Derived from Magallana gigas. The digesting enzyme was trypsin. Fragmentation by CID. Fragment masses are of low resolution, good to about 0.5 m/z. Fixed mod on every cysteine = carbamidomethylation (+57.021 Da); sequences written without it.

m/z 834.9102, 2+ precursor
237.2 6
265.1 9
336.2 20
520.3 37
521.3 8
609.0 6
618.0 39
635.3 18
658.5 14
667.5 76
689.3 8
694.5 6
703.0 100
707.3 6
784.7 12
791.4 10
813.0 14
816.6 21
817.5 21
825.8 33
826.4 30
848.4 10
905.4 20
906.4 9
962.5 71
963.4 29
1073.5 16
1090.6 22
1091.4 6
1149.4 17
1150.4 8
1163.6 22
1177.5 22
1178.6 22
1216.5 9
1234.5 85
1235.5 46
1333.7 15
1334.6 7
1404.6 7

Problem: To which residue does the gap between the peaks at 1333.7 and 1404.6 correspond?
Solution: The gap comes to 70.9. The residue that fits is alanine (A), residue mass 71.0.

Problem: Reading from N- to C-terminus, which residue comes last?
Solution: Lysine [K].

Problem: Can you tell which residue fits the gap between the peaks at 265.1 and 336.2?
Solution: Spacing 71.1 -> alanine (A), residue mass 71.0.

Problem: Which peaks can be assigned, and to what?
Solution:
520.3 → y5
635.3 → y6
791.4 → y8
848.4 → y9
905.4 → y10
962.5 → y11
1090.6 → y12
1177.5 → y13
1234.5 → y14
618.0 → y14++
1333.7 → y15
667.5 → y15++
1404.6 → y16
703.0 → y16++
784.7 → y17++
265.1 → b2
336.2 → b3
707.3 → b7
1149.4 → b13
1073.5 → y12-NH3
1216.5 → y14-H2O
609.0 → y14-H2O++
658.5 → y15-H2O++
689.3 → b7-H2O
237.2 → a2
825.8 → p-H2O++
521.3 → y5 isotope
906.4 → y10 isotope
963.4 → y11 isotope
1091.4 → y12 isotope
1150.4 → b13 isotope
1235.5 → y14 isotope
1334.6 → y15 isotope

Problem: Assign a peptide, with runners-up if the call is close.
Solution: TYAVGSQGGGGVDTSGKK
Est. probability: 0.99

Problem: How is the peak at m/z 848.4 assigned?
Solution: Identity of m/z 848.4: y9 - the last 9 residues (GGVDTSGKK), charge 1+.

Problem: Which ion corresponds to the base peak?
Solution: The ion observed at m/z 703.0 is y16++. It represents the last 16 residues (AVGSQGGGGVDTSGKK), charge 2+.

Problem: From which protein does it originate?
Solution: Class II aldolase/adducin N-terminal domain-containing protein (A0A8W8IMS4), residues 327 to 344 (shared; other genes: 1).

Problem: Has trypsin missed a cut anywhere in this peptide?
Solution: 1 skipped, after K17.